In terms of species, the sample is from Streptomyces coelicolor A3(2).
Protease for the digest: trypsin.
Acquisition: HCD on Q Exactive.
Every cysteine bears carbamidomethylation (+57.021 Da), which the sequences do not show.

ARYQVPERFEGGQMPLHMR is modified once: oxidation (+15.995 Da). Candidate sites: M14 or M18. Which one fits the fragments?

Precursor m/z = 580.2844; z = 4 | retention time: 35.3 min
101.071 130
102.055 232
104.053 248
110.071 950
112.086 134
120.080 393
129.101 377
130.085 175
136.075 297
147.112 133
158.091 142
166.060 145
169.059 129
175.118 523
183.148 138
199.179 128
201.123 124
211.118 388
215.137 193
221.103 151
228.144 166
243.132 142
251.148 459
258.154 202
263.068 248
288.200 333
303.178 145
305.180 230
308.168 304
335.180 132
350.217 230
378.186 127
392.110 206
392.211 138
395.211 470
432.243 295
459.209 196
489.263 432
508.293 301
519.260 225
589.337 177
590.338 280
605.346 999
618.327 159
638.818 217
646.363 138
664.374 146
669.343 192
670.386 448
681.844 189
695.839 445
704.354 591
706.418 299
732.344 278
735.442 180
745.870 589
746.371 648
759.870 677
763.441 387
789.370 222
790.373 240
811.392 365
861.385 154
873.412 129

Putting the modification on M18 matches y5 2+ at 335.180, y3 at 459.209 and y5 at 669.343; putting it on M14 does not. The modification sits at M18, so the peptide is ARYQVPERFEGGQMPLHM[Oxidation]R.

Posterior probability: 98%
Fragment annotation: 605.346: y5-CH4SO, 110.071: immonium H, 759.870: b13 2+, 175.118: y1, 395.211: y3-CH4SO, 695.839: b12 2+, 120.080: immonium F, 211.118: b2-NH3, 508.293: y4-CH4SO, 136.075: immonium Y, 590.338: a5, 104.053: immonium M, 102.055: immonium E, 519.260: b4, 638.818: b10 2+, 258.154: y2-CH4SO, 459.209: y3, 669.343: y5, 228.144: b2, 618.327: b5, 303.178: y5-CH4SO 2+, 158.091: y1-NH3, 112.086: immonium R-NH3, 335.180: y5 2+, 101.071: immonium Q